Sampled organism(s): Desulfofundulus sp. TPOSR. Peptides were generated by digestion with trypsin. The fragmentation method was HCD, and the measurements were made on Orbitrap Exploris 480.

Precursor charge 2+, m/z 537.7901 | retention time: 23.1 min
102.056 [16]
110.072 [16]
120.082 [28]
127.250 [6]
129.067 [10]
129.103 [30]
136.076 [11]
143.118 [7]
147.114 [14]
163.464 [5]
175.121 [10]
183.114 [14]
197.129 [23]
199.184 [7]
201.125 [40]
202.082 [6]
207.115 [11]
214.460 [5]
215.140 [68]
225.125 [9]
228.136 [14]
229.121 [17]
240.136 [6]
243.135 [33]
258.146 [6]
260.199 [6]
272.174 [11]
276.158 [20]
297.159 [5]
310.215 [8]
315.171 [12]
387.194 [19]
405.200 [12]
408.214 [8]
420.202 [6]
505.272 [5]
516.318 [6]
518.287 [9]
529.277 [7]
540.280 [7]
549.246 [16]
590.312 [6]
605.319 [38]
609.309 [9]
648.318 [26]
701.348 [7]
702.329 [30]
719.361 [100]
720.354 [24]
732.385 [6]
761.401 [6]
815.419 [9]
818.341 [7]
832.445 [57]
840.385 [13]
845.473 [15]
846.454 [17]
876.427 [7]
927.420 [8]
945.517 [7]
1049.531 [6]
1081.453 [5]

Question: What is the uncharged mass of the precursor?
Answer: 1073.566 Da = 2 × (m/z − 1.00728).

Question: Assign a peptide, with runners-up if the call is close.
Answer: ELINSLEEK
Confidence in the match: 99%
Could also be: none

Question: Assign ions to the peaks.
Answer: 719.361 [y6]; 215.140 [a2]; 832.445 [y7]; 201.125 [internal SL]; 605.319 [y5]; 243.135 [b2]; 129.103 [y1-H2O]; 702.329 [y6-NH3]; 276.158 [y2]; 387.194 [y3-H2O]; 102.056 [a1]; 147.114 [y1]; 183.114 [internal SL-H2O]; 228.136 [internal IN]; 315.171 [internal INS]; 405.200 [y3]; 815.419 [y7-NH3]; 518.287 [y4]; 225.125 [b2-H2O]; 408.214 [y7-NH3++]; 529.277 [prec-NH3++]; 701.348 [y6-H2O]; 945.517 [y8]; 202.082 [internal NS]; 258.146 [y2-H2O]; 297.159 [internal INS-H2O]

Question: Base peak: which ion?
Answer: Ion y6 is the peak at m/z 719.361: the last 6 residues (NSLEEK), charge 1+.